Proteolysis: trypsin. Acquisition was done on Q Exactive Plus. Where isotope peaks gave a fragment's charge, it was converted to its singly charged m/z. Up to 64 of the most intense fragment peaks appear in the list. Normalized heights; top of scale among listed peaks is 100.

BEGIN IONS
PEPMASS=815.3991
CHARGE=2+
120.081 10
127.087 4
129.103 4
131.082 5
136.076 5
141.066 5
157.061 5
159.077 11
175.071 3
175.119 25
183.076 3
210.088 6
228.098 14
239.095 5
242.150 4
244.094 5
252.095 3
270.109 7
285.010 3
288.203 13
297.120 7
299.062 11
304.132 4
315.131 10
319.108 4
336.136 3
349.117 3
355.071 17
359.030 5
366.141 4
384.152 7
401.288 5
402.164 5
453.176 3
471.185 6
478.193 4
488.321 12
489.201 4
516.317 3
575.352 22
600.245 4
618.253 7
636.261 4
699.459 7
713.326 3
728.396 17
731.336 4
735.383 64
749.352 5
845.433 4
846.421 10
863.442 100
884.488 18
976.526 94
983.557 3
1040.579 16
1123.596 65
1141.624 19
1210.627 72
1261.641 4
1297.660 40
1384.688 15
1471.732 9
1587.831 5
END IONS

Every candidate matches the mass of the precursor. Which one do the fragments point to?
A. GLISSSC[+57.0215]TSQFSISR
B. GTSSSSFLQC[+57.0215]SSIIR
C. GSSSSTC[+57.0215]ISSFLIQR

Answer: B

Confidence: 99%
Marked peaks:
ion	m/z
immonium F	120.08
a2+	131.08
b2-H2O+	141.07
internal SS-H2O	157.06
b2+	159.08
internal SS	175.07
y1+	175.12
b3-H2O+	228.10
internal LQ	242.15
y2+	288.20
b4-H2O+	315.13
y3+	401.29
b5-H2O+	402.16
y4+	488.32
y5+	575.35
b7-H2O+	636.26
y6+	735.38
b8-H2O+	749.35
y7-H2O+	845.43
y7-NH3+	846.42
y7+	863.44
y8+	976.53
y9+	1123.60
y10+	1210.63
y11+	1297.66
y12+	1384.69
y13+	1471.73